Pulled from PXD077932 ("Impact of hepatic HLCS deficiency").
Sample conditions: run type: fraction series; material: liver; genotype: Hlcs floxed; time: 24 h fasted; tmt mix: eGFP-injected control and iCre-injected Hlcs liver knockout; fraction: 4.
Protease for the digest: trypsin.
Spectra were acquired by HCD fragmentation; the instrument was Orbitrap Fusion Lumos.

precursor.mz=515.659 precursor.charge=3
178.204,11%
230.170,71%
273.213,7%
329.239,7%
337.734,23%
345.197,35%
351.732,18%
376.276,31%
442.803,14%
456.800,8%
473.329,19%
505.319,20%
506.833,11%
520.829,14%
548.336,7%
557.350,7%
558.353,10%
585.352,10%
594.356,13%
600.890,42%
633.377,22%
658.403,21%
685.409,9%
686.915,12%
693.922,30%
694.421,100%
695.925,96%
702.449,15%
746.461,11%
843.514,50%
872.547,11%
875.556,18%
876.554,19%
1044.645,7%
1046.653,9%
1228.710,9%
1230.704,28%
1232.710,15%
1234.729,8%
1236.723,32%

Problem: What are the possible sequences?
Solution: [TMT6plex]-DK[TMT6plex]PLQEK[TMT6plex]
Reliability: 99%

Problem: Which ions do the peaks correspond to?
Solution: tag ion (230.170) | b1 (345.197) | b2^2 (351.732) | y1 (376.276) | b4^2 (456.800) | y2 (505.319) | b5^2 (520.829) | b6^2 (585.352) | y6^2 (600.890) | y3 (633.377) | b2 (702.449) | y4 (746.461) | y5 (843.514)

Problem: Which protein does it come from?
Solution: Lanosterol 14-alpha demethylase (Cyp51a1, Q8K0C4), residues 330 to 336.

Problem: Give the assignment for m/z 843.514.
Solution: m/z 843.514 = y5; the last 5 residues (PLQEK), charge 1+.

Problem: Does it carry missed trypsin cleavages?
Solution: Count: 0.